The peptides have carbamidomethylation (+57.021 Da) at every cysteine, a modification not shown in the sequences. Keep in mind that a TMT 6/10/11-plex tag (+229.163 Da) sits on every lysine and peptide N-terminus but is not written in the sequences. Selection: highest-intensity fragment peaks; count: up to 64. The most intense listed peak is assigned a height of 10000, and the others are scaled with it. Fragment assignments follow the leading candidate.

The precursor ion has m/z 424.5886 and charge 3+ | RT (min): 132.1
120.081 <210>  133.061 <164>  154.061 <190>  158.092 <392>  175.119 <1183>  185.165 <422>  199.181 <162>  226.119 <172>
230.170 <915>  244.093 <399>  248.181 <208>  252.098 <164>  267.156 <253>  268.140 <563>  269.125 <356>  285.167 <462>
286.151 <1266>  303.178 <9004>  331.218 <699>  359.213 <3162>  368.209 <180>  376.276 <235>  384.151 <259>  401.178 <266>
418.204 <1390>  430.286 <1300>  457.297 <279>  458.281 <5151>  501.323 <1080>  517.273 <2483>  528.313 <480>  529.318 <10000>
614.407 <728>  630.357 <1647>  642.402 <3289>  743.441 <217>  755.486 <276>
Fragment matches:
- b3, 529.32
- y2, 303.18
- b2, 458.28
- b4, 642.40
- b1, 359.21
- y4, 517.27
- y5, 630.36
- y3, 418.20
- a2, 430.29
- y2-NH3, 286.15
- y1, 175.12
- a3, 501.32
- whole tag, 230.17
- a4, 614.41
- a1, 331.22
- y2-H2O, 285.17
- int(DQ), 244.09
- y1-NH3, 158.09
- b5, 755.49
- y3-NH3, 401.18
- y6, 743.44
Assignment: EVAIIVDQR (very strong)
Elemental formula: C53[13C]4H99N14[15N]O17
Precursor mass error: -0.6 ppm
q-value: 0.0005
Source protein: D-glutamate cyclase, mitochondrial (DGLUCY, Q7Z3D6)
Protein's organism: Homo sapiens
Measured neutral mass: 1270.744 Da

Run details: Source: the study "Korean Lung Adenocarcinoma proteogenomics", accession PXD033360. The origin of the sample is Homo sapiens. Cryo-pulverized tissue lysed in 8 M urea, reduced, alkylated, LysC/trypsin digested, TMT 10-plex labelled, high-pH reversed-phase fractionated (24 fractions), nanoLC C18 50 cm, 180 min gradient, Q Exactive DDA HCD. Experimental condition: material: lung tissue; clinical group: never-smoker lung adenocarcinoma without EGFR or ALK alteration; extract: tryptic peptides, high-pH reversed-phase fraction, global proteome; fraction: 8. The proteins had been digested by trypsin. The instrument in this experiment was Q Exactive; ions were fragmented by HCD.